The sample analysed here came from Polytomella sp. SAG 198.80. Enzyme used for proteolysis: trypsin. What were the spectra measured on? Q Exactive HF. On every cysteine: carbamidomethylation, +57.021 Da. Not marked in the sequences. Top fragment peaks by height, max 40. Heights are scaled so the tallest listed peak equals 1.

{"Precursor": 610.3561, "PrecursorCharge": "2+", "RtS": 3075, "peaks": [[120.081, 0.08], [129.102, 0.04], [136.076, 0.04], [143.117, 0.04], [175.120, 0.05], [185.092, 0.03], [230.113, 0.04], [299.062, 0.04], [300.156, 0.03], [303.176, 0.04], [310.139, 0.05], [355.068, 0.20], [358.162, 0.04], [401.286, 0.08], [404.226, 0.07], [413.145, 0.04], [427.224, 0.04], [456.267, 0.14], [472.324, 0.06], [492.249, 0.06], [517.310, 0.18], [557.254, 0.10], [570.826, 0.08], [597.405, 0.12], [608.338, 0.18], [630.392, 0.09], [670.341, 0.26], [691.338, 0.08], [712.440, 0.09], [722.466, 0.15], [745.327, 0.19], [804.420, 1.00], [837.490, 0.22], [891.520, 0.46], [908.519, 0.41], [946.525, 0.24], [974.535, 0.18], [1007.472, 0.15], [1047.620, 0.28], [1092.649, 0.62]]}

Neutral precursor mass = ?
M = (m/z − 1.00728) × 2 = 1218.698 Da.

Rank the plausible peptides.
TAGVYVLDLLR
Estimated probability: 0.99

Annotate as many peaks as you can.
  136.076 imm. Y
  175.120 y1+
  230.113 b3+
  401.286 y3+
  492.249 b5+
  891.520 y7+
  1047.620 y9+

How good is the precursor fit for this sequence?
Theoretical m/z = 610.3559, thus error = +0.3 ppm.

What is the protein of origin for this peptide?
Uncharacterized protein (PPAR00522_LOCUS19278, A0A7S0YQ88, Polytomella parva), residues 135 to 145.

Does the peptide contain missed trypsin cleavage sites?
None were missed.

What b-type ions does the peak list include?
b3 and b5.